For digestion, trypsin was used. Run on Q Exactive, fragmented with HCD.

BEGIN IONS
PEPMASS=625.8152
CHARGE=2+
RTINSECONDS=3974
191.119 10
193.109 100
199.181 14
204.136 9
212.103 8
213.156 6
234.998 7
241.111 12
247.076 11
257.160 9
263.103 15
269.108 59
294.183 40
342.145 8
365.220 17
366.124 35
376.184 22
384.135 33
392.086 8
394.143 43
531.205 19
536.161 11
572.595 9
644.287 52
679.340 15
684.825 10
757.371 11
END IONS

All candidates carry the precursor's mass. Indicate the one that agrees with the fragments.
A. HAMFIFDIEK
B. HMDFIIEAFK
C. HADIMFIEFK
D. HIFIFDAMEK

Answer: B
Series b and y, matched ions: 0 for A, 7 for B, 1 for C and 0 for D.

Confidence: 99%
Peak assignments: y2 294.18 | y3 365.22 | b2 269.11 | b3 384.14 | b4 531.21 | b5 644.29 | b6 757.37 | b3-H2O 366.12 | a2 241.11 | int(MD) 247.08 | int(DF) 263.10 | int(MDF) 394.14